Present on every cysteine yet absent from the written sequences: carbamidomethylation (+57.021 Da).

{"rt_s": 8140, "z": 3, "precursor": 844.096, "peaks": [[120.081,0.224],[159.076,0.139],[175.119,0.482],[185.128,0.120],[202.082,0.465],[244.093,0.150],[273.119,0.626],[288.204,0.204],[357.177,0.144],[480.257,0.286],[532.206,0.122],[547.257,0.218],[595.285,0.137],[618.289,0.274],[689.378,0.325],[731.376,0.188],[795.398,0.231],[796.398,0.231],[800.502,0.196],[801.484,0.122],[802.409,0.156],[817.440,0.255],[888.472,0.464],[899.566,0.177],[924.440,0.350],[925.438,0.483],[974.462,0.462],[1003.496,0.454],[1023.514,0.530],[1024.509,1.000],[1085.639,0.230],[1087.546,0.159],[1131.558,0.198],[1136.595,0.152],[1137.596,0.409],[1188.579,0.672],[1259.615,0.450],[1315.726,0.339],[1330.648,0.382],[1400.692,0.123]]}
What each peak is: 175.12 [y1]; 185.13 [internal LA]; 244.09 [internal QD]; 288.20 [y2]; 357.18 [internal LAGD]; 547.26 [b5]; 618.29 [b6]; 689.38 [y5]; 731.38 [b7]; 802.41 [b8]; 817.44 [y6]; 888.47 [y7]; 974.46 [b10]; 1003.50 [y8]; 1087.55 [b11]; 1131.56 [y9]; 1188.58 [y10]; 1259.62 [y11]; 1330.65 [y12]
Match: ATM(+15.99)NLALAGDILAAGQDAQCQLLR (prob. 0.99)
PTMs: oxidation on M3
Theoretical neutral mass: 2529.2679 Da
Intensity explained: 47%
Bond coverage: 16 of 23
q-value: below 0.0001
Source protein: Guanine nucleotide-exchange factor SEC12 (Preb, Q9WUQ2)
Organism: Mus musculus

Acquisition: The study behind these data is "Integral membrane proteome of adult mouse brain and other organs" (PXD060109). Sample species: Mus musculus. Sample details: genotype: wild type; material: spleen; extract: integral membrane fraction (carbonate-extracted); time: adult. Proteolysis: trypsin.